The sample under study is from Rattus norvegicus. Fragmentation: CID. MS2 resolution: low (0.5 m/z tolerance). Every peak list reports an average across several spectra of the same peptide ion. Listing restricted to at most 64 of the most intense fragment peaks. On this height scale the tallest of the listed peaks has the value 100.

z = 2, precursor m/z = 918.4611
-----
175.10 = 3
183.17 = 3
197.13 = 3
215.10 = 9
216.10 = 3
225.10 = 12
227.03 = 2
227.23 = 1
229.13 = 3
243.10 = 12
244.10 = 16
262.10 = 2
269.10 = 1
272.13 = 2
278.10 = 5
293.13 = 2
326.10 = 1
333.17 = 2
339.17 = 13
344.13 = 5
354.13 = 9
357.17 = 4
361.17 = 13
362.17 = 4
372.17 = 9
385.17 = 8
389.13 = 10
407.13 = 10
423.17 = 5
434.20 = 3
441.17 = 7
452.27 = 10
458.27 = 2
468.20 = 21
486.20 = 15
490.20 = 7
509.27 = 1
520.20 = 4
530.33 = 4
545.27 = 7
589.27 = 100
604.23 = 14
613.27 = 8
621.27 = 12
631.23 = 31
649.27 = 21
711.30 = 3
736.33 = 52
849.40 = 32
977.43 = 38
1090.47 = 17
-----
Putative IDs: {"EIENYPLQLFPMWR": "99%"}
Molecular formula: C87H126N20O22S | Monoisotopic mass: 1834.9076 Da | Explained intensity: 71% | Bonds covered: 11 of 13 | Residues the ladder does not order: E1-I2, P11-M12
Matched peaks:
175.10 → y1
215.10 → a2
225.10 → b2-H2O
243.10 → b2
354.13 → b3-H2O
361.17 → y2
362.17 → y2+i
372.17 → b3
458.27 → a4
468.20 → b4-H2O
486.20 → b4
589.27 → y4
621.27 → a5
631.23 → b5-H2O
649.27 → b5
736.33 → y5
849.40 → y6
977.43 → y7
1090.47 → y8